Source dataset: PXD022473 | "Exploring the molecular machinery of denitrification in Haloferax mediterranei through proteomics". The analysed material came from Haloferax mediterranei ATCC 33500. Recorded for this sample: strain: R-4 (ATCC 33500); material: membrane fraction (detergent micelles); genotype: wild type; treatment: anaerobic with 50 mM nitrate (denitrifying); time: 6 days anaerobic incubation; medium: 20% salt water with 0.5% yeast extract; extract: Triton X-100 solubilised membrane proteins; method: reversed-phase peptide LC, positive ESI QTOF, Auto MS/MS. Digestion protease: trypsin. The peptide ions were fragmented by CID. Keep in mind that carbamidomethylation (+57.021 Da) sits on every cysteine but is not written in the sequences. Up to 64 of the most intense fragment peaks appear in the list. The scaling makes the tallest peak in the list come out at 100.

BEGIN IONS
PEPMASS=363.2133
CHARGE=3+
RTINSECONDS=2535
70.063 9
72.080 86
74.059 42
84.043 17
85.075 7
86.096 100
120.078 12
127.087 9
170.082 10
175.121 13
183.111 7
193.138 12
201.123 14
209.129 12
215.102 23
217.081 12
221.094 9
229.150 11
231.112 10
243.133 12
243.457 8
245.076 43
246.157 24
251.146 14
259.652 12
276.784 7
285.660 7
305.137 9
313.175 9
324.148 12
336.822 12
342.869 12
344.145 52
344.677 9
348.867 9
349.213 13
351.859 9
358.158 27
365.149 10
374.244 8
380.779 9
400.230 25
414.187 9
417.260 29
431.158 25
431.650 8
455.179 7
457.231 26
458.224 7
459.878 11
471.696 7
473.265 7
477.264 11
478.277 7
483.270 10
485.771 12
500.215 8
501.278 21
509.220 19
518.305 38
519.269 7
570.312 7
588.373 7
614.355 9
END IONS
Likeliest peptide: VDELLTK[Carbamyl]AR (confidence 0.90)
Mods: carbamylation on K7
Precursor error: +13.5 ppm
Share of listed intensity explained: 62%
Cleavages seen: 7 of 8
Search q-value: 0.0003
Measured neutral mass: 1086.618 Da
Peak assignments: 72.080: immonium V; 74.059: immonium T; 84.043: immonium E-H2O; 86.096: immonium L/I; 175.121: y1; 209.129: y3++; 215.102: b2; 217.081: int(DE-CO); 243.133: int(EL); 245.076: int(DE); 246.157: y2; 251.146: y4-NH3++; 259.652: y4++; 344.145: b3; 358.158: int(DEL); 400.230: y3-NH3; 417.260: y3; 457.231: b4; 485.771: y8-H2O++; 501.278: y4-NH3; 518.305: y4; 570.312: b5; 614.355: y5-NH3